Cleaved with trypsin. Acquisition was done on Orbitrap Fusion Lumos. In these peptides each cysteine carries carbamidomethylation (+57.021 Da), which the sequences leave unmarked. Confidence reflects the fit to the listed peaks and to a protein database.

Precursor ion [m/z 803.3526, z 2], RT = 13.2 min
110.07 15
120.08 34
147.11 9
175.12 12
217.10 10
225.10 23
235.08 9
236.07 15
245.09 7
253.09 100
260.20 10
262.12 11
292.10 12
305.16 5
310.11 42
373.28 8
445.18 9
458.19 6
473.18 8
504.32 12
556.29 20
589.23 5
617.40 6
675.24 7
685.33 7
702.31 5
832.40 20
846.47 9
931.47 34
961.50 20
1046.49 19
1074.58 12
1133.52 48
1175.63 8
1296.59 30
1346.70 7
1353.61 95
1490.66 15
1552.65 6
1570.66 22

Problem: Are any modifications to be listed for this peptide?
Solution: No, none.

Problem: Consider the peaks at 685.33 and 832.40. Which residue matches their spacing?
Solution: Gap: 147.07 | Match: phenylalanine (F) | Residue mass: 147.07

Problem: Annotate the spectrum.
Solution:
175.12 → y1 +R
556.29 → y4 +AYF
685.33 → y5 +E
832.40 → y6 +F
931.47 → y7 +V
1046.49 → y8 +D
1133.52 → y9 +S
1296.59 → y10 +Y
1353.61 → y11 +G
1490.66 → y12 +H
253.09 → b2 +DH
310.11 → b3 +G
473.18 → b4 +Y
675.24 → b6 +SD
305.16 → y2-NH3
235.08 → b2-H2O
292.10 → b3-H2O
225.10 → a2
445.18 → a4
110.07 → imm(H)
120.08 → imm(F)

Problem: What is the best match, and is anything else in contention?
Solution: {"DHGYSDVFEAYFR": "99%"}

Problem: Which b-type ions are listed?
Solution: b2, b3, b4 and b6.

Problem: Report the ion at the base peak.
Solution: The ion b2 gives the peak at m/z 253.09; it corresponds to the first 2 residues (DH), charge 1+.